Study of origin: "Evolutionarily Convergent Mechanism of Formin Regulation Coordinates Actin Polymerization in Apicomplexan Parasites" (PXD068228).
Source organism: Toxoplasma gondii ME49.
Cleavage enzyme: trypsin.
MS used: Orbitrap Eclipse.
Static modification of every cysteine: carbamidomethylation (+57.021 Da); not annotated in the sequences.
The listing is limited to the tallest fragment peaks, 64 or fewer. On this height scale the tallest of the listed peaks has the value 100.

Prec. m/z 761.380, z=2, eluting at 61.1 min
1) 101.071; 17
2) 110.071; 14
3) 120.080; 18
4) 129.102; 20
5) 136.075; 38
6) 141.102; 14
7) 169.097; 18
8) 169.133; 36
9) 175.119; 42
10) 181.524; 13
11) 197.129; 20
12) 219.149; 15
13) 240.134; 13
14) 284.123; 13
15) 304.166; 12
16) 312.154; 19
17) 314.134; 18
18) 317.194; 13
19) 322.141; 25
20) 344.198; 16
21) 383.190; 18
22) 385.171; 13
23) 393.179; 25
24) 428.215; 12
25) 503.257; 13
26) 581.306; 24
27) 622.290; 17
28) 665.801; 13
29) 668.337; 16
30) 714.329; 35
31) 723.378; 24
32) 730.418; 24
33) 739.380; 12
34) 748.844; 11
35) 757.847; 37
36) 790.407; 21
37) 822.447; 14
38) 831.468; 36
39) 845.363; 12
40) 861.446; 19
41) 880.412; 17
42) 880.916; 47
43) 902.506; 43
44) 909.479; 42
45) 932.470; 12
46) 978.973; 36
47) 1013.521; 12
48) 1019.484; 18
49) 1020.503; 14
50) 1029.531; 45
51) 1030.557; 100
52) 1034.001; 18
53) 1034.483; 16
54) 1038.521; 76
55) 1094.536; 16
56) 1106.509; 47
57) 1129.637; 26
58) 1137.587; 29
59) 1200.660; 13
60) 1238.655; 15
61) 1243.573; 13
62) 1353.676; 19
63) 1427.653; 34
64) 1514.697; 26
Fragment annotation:
- 175.119: y(1)
- 723.378: y(6)
- 822.447: y(7)
- 909.479: y(8)
- 1038.521: y(9)
- 1137.587: y(10)
- 1353.676: y(12)
- 169.097: b(2)
- 284.123: b(3)
- 385.171: b(4)
- 1020.503: y(9)-H2O
- 668.337: y(12)-H2O++
- 1243.573: b(12)-NH3
- 141.102: a(2)
- 314.134: internal PDT
- 101.071: imm Q
- 120.080: imm F
Rank 1: APDTVESVSVQFSR, 99%
Formula: C65H104N18O24 | Calculated mass: 1520.7471 Da | Explained intensity: 26% | Backbone bonds with an ion: 8 of 13 | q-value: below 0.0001 | Source protein: Cysteine repeat modular protein B (TGRH88_015880, A0A7J6KC99) | Protein positions: 4383-4396 | Protein's organism: Toxoplasma gondii